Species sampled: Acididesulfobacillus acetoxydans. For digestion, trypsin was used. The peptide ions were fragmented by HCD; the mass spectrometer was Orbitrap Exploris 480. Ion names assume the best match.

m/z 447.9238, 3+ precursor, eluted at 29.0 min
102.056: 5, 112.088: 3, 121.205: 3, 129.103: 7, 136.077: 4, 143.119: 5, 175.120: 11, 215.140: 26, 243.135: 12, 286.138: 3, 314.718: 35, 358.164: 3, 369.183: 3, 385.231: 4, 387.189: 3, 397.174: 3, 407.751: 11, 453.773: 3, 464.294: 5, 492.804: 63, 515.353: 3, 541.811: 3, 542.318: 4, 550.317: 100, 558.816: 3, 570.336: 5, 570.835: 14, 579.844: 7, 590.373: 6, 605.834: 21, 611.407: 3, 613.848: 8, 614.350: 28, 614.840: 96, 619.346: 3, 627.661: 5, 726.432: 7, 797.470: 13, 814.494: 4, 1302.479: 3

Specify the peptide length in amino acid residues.
The peptide has 12 residues.

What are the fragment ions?
y1 +R 175.120
y5^2 314.718
y7 +AD 814.494
y7^2 407.751
y8^2 +I 464.294
y9^2 +G 492.804
y10^2 +D 550.317
y11^2 +E 614.840
b2 +IE 243.135
b3 +D 358.164
y3-17 385.231
y5-17 611.407
y6-17 726.432
y7-17 797.470
y11-18^2 605.834
b4-18 397.174
a2 215.140
immonium E 102.056
immonium R-17 112.088

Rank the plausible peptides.
IEDGIADLLARR
Confidence in the match: firm, 99%
Other contenders: -

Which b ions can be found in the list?
b2 and b3.

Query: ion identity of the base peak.
m/z: 550.317 | Ion: y10^2 | Description: the last 10 residues (DGIADLLARR), charge 2+

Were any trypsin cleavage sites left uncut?
1, located after R11.

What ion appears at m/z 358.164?
The annotation at m/z 358.164 is b3, which stands for the first 3 residues (IED), charge 1+.